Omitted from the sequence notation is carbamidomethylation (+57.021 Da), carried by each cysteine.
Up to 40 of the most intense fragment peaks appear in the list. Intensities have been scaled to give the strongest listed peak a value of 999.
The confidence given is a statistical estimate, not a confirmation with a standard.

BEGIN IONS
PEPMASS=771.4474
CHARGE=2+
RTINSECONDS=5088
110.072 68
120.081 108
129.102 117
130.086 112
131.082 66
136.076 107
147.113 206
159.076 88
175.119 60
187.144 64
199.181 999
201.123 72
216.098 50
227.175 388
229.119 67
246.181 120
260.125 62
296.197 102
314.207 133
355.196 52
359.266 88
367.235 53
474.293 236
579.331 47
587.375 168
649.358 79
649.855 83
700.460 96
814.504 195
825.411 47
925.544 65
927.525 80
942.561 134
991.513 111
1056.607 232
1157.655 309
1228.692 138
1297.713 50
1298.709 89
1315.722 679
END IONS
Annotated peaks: a(2) (199.18) | y(12) (1315.72) | b(2) (227.18) | y(10) (1157.66) | y(4) (474.29) | y(9) (1056.61) | y(1) (147.11) | y(7) (814.50) | y(5) (587.38) | y(11) (1228.69) | y(8) (942.56) | b(3) (314.21) | y(2) (246.18) | y(1)-H2O (129.10) | y(1)-NH3 (130.09) | b(3)-H2O (296.20) | y(6) (700.46) | int SA (159.08) | y(3) (359.27) | y(12)-NH3++ (649.86) | y(12)-H2O++ (649.36) | int IS (201.12) | int ID (229.12) | int SA-CO (131.08) | y(8)-NH3 (925.54) | int SAT (260.13) | b(4)-H2O (367.24) | int TN (216.10) | y(12)-H2O (1297.71) | y(10)++ (579.33) | b(8)-NH3 (825.41)
Sequence: LISATNQNLIDLVK
Confidence in the match: 0.99
Mods: none; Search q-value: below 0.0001; Residues whose order the peaks leave open: none

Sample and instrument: Organism of origin: Methylocystis hydrogenophila. The sample: strain: SC2; material: cells. Enzymatic digestion was performed using trypsin. The instrument used was Q Exactive.